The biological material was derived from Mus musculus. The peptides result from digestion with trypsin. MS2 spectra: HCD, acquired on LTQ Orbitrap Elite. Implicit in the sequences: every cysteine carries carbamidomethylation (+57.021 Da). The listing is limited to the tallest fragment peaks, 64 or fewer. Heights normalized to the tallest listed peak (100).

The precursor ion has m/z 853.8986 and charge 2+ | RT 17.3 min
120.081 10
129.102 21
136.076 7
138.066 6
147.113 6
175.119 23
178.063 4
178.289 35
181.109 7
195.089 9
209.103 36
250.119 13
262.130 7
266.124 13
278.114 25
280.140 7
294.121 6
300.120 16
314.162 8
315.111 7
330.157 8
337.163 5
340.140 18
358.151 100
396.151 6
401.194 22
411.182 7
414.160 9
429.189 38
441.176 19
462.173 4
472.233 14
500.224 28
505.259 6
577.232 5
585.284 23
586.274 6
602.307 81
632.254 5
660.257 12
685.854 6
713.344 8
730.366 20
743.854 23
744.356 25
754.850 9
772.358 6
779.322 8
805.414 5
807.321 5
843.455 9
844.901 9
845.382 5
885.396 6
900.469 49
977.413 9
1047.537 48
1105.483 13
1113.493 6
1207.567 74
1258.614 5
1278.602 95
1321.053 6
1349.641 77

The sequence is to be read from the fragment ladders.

Precursor at m/z 853.8986 and 2+, hence neutral mass 1705.783 Da.

y series, C-terminal end first, starting from the mass of water plus a proton (19.018):
y1 175.119: +156.101 = R
y(n) 505.259: +330.140 = a stretch that the mass alone does not identify
y(n) 602.307: +97.048 = P
y(n) 730.366: +128.059 = Q
y(n) 843.455: +113.089 = L/I
y(n) 900.469: +57.014 = G
y(n) 1047.537: +147.068 = F
y(n) 1207.567: +160.030 = C(+57.02)
y(n) 1278.602: +71.035 = A
y(n) 1349.641: +71.039 = A
From the final y ion to the full peptide (MH+): 357.15 = a stretch that the mass alone does not identify

The b-ion series, read from the N-terminus, with a start of 1.007 (one proton):
b(n) 358.151: +357.144 = a stretch that the mass alone does not identify
b(n) 429.189: +71.038 = A
b(n) 500.224: +71.035 = A
b(n) 660.257: +160.033 = C(+57.02)
b(n) 807.321: +147.064 = F
b(n) 1105.483: +298.162 = a stretch that the mass alone does not identify

What the steps support is <gap 357.144>AACFGLQP<gap 330.140>R; they leave the rest open. I and L are not distinguished.

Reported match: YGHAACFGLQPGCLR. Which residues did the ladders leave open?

357.144 Da is YGH, whose residues add up to 357.144.
330.140 Da is GC[+57.0215]L, whose residues add up to 330.136.
The whole peptide comes to 1705.782 Da, against 1705.783 measured.

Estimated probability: 99%
What each peak is: 120.081: imm. F | 136.076: imm. Y | 175.119: y1 | 181.109: int. HA-CO | 195.089: int. GH | 209.103: int. HA | 266.124: int. GHA | 280.140: int. HAA | 315.111: int. PGC | 330.157: a3 | 337.163: int. GHAA | 340.140: b3-H2O | 358.151: b3 | 401.194: a4 | 411.182: b4-H2O | 429.189: b4 | 472.233: a5 | 500.224: b5 | 505.259: y4 | 585.284: y5-NH3 | 602.307: y5 | 660.257: b6 | 713.344: y6-NH3 | 730.366: y6 | 743.854: y13++ | 744.356: y13++ 13C | 772.358: y14++ | 779.322: a7 | 807.321: b7 | 843.455: y7 | 844.901: prec-H2O++ | 845.382: prec-NH3++ | 900.469: y8 | 1047.537: y9 | 1105.483: b10 | 1207.567: y10 | 1278.602: y11 | 1349.641: y12